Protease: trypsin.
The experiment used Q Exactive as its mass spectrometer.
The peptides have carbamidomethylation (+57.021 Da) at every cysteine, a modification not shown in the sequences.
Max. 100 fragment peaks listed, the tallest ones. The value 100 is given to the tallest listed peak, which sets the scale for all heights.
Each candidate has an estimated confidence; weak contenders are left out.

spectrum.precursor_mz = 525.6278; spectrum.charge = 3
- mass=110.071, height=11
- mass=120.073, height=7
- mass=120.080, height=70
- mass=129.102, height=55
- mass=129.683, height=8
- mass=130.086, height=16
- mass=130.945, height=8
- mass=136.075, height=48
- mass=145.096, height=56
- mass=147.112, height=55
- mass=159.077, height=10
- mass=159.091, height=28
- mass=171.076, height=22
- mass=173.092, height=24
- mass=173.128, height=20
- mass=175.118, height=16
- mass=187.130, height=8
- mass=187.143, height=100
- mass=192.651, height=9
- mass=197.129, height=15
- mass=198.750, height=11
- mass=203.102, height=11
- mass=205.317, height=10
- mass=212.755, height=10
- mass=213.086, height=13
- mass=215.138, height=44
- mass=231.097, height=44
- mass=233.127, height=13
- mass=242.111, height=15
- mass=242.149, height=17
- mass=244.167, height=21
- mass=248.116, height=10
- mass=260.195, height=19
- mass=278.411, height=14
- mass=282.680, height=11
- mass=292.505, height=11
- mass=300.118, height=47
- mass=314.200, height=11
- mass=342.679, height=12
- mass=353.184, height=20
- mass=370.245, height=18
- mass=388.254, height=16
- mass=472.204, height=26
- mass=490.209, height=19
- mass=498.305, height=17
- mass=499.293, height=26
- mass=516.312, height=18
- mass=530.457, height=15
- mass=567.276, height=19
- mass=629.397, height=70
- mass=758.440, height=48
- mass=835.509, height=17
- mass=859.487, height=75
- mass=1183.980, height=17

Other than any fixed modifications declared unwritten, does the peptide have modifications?
Nope.

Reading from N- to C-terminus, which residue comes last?
That is lysine (K).

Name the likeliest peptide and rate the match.
  TASTEILTELQQLK	99%

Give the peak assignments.
129.10,y1-H2O
130.09,y1-NH3
145.10,a2
147.11,y1
173.09,b2
242.11,b3-H2O
260.20,y2
370.25,y3-H2O
388.25,y3
472.20,b5-H2O
490.21,b5
498.31,y4-H2O
516.31,y4
629.40,y5
758.44,y6
859.49,y7

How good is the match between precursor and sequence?
The mass error is +3.3 ppm, as the calculated m/z is 525.6260.

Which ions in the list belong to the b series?
b2 and b5.

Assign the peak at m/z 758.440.
Peak m/z 758.440 -> y6: the last 6 residues (ELQQLK), charge 1+.